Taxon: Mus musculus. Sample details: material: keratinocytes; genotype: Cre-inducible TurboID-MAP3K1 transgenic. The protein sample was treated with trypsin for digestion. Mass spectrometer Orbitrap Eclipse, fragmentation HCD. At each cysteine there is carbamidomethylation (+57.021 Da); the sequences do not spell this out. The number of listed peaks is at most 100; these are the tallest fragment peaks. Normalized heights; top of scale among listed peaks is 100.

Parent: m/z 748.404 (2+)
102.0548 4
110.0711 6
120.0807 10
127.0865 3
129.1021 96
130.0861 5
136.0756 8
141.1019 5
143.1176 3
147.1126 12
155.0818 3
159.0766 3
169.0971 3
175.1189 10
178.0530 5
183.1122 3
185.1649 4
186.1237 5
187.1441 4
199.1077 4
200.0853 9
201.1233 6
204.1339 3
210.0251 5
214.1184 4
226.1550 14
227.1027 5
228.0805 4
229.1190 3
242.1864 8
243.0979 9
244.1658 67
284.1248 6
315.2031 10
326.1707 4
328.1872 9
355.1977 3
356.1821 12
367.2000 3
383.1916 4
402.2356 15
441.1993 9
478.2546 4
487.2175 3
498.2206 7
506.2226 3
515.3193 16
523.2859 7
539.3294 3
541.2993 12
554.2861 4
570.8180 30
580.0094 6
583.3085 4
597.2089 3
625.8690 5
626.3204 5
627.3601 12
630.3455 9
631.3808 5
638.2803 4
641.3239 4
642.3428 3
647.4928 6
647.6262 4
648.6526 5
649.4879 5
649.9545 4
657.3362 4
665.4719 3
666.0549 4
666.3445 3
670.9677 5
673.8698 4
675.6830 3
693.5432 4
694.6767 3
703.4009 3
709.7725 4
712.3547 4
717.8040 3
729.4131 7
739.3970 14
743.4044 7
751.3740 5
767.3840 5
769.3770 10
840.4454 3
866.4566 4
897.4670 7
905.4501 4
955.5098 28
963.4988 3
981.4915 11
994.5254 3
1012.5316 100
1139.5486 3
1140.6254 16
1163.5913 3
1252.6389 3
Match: [+27.9949]-VDLKGPEVDISAPK (prob. 0.85)
Modifications: formylation on the N-terminus; Elemental formula: C66H110N16O23; Theoretical neutral mass: 1494.7930 Da; Bond coverage: 11 of 13; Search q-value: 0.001; Measured neutral mass: 1494.793 Da
Marked peaks: 102.0548 [Imm-E] | 127.0865 [GP-CO internal] | 129.1021 [y1-H2O] | 130.0861 [y1-NH3] | 141.1019 [AP-CO internal] | 147.1126 [y1] | 155.0818 [GP internal] | 159.0766 [SA internal] | 169.0971 [AP internal] | 183.1122 [IS-H2O internal] | 186.1237 [KG internal] | 199.1077 [PE-CO internal] | 201.1233 [IS internal] | 226.1550 [y2-H2O] | 227.1027 [PE internal] | 229.1190 [DL internal] | 242.1864 [LK internal] | 243.0979 [b2] | 244.1658 [y2] | 284.1248 [GPE internal] | 315.2031 [y3] | 326.1707 [PEV internal] | 328.1872 [a3] | 356.1821 [b3] | 383.1916 [GPEV internal] | 402.2356 [y4] | 441.1993 [PEVD internal] | 478.2546 [y9(2+)] | 515.3193 [y5] | 523.2859 [b5-H2O] | 541.2993 [b5] | 554.2861 [PEVDI internal] | 570.8180 [y11(2+)] | 627.3601 [y12(2+)] | 630.3455 [y6] | 666.3445 [b13-H2O(2+)] | 729.4131 [y7] | 739.3970 [p-H2O(2+)] | 840.4454 [y8-H2O] | 866.4566 [b8] | 955.5098 [y9] | 981.4915 [b9] | 994.5254 [y10-H2O] | 1012.5316 [y10] | 1140.6254 [y11] | 1163.5913 [b11-H2O] | 1252.6389 [b12]